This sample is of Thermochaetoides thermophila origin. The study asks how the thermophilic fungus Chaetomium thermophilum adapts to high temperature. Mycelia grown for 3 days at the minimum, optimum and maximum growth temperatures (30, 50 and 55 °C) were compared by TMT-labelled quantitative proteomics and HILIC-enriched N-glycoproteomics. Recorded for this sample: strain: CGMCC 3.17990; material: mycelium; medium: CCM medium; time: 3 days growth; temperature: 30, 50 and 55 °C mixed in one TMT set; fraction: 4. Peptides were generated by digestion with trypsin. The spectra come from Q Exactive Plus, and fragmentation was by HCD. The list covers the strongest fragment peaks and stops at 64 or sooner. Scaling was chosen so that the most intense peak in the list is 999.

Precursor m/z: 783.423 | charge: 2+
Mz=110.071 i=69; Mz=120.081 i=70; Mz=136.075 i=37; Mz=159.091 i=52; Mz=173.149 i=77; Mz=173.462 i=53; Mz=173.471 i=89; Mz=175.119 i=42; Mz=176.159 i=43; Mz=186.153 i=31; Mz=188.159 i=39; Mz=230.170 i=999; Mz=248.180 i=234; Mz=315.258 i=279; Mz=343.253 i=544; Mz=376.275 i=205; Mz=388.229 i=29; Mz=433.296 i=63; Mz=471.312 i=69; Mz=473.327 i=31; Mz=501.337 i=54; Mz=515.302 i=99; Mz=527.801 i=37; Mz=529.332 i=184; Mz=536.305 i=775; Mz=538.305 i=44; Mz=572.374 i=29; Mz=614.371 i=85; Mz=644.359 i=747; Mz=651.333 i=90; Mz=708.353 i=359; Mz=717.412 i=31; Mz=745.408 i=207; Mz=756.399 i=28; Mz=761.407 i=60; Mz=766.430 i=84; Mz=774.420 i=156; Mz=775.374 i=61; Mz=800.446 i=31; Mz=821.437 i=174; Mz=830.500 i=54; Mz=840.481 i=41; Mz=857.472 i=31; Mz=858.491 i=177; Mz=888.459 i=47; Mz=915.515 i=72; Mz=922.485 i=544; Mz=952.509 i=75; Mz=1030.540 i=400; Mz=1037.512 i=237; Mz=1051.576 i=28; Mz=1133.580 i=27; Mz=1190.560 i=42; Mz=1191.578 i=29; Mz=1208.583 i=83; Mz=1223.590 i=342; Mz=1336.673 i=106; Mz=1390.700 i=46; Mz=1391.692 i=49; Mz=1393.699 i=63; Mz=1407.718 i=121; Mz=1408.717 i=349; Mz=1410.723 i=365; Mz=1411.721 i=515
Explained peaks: y1 = 376.275, y2 = 536.305, y3 = 651.333, y4 = 708.353, y5 = 821.437, y6 = 922.485, y7 = 1037.512, y8 = 1223.590, b1 = 343.253, b2 = 529.332, b3 = 644.359, b4 = 745.408, b5 = 858.491, b6 = 915.515, b7 = 1030.540, b8 = 1190.560, b5-H2O = 840.481, a1 = 315.258, a2 = 501.337, a4 = 717.412, a5 = 830.500, parent-H2O 2+ = 774.420, imm W = 159.091, tag ion = 230.170
Proposed sequence: [TMT6plex]-LWN[Deamidated]TLGDC[Carbamidomethyl]K[TMT6plex]
Certainty: 0.99
PTMs: a TMT 6/10/11-plex tag on the N-terminus, deamidation on N3, carbamidomethylation on C8 and a TMT 6/10/11-plex tag on K9 | Theoretical neutral mass: 1564.8325 Da | Share of listed intensity explained: 66% | Organism: Chaetomium thermophilum | Neutral mass: 1564.831 Da | Residues whose order the peaks leave open: none